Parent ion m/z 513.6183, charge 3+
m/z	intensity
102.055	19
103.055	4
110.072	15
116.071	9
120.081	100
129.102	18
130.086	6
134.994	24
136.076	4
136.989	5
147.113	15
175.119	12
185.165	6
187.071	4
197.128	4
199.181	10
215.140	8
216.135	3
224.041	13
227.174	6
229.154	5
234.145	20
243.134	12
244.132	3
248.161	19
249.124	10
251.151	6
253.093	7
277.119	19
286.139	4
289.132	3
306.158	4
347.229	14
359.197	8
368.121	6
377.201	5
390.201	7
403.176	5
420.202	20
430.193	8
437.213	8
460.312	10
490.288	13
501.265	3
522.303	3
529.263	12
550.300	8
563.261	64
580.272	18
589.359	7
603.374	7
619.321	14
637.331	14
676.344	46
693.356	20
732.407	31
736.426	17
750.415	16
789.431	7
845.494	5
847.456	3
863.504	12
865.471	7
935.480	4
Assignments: 175.12 y1 +R | 306.16 y2 +M | 420.20 y3 +N | 563.26 y4 +E[+14.0157] | 676.34 y5 +I | 789.43 y6 +L | 187.07 b2 +GE | 437.21 b4 +LH | 550.30 b5 +L | 637.33 b6 +S | 750.42 b7 +I | 863.50 b8 +L | 289.13 y2-17 | 403.18 y3-17 | 619.32 b6-18 | 732.41 b7-18 | 845.49 b8-18 | 522.30 a5 | 102.06 E immonium | 110.07 H immonium
Putative IDs: {"GELHLSILIE[+14.0157]NMR": "strong, 90%"}
Modifications: methylation on E10 | Elemental formula: C67H115N19O20S | Intensity explained: 38% | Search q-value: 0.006 | Organism: Bacillus subtilis | Neutral mass: 1537.833 Da | Order not fixed by the main ion series: G1-E2, L3-H4

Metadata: Taxon: Bacillus subtilis subsp. subtilis str. 168. Sample conditions: strain: 168. Proteins were subjected to digestion with trypsin. The experiment used Q Exactive as its mass spectrometer.